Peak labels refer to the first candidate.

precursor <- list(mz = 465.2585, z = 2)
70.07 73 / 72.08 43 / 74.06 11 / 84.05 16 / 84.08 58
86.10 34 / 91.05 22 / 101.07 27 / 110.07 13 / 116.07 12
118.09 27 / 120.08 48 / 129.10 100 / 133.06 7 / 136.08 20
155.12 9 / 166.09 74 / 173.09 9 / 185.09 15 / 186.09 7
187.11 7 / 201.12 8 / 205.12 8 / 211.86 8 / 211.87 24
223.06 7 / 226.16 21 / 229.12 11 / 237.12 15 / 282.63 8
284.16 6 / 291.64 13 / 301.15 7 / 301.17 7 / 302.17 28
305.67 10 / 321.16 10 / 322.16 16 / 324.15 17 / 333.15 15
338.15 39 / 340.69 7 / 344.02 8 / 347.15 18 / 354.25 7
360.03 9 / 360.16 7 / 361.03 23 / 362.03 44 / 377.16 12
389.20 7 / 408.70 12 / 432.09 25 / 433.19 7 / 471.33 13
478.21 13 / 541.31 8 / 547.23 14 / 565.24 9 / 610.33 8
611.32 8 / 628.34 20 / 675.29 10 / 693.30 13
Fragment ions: {"immonium P": 70.07, "immonium V": 72.08, "immonium Q-NH3": 84.05, "immonium K-NH3": 84.08, "immonium Q": 101.07, "y1": 118.09, "y2-H2O": 187.11, "y2": 205.12, "y3-H2O": 284.16, "y3": 302.17, "b6-H2O++": 305.67, "y4": 389.20, "b5": 541.31, "b6-H2O": 610.33, "b6-NH3": 611.32, "b6": 628.34}
Call: KVAQNSPSV (near certain)
Molecular formula: C39H68N12O14; Error: +5.0 ppm; Cleavages seen: 4 of 8; Protein match: PHD finger protein 3 (PHF3, Q92576); Species: Homo sapiens; Precursor neutral mass: 928.502 Da; Stretches of unproven order: K1-N5

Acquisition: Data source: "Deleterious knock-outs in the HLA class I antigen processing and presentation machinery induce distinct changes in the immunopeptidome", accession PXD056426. Species: Homo sapiens. Sample conditions: strain: HAP1; material: cultured cells; extract: HLA class I immunopeptides (W6/32 immunoprecipitation). Was there a digestion step? No, the peptides were measured without protease treatment. Tandem mass spectra were obtained on Q Exactive HF by means of HCD fragmentation.